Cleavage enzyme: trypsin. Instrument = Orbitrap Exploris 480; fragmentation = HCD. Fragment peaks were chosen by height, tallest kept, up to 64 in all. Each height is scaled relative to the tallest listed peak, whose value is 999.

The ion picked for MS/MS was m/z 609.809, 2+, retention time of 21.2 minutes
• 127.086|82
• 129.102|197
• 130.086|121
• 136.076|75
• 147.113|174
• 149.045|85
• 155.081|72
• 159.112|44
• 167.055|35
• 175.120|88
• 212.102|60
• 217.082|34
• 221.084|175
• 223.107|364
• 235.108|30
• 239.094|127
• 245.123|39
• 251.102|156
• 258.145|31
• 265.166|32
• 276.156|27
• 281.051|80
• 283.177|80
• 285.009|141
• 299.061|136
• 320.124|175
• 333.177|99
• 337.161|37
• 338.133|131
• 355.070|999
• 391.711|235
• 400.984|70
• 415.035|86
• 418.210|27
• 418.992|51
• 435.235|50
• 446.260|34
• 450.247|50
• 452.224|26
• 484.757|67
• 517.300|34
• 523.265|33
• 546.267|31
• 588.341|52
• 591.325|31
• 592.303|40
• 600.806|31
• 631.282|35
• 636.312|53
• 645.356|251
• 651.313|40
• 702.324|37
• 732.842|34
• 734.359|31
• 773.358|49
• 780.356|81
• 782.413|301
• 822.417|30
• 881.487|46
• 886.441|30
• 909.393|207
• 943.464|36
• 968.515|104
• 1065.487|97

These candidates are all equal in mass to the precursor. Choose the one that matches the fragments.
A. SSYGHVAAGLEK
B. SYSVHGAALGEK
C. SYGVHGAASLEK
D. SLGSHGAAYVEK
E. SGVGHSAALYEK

Selected: B, SYSVHGAALGEK. Matched ions (b and y): 11 for A, 19 for B, 6 for C, 4 for D and 3 for E.

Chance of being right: 99%
Peaks accounted for: [(147.113, "y1"), (276.156, "y2"), (333.177, "y3"), (446.260, "y4"), (517.300, "y5"), (588.341, "y6"), (645.356, "y7"), (782.413, "y8"), (391.711, "y8(2+)"), (881.487, "y9"), (968.515, "y10"), (484.757, "y10(2+)"), (251.102, "b2"), (338.133, "b3"), (631.282, "b6"), (702.324, "b7"), (773.358, "b8"), (886.441, "b9"), (943.464, "b10"), (129.102, "y1-H2O"), (130.086, "y1-NH3"), (258.145, "y2-H2O"), (320.124, "b3-H2O"), (223.107, "a2"), (600.806, "precursor-H2O(2+)"), (337.161, "internal HGAA"), (136.076, "Y immonium")]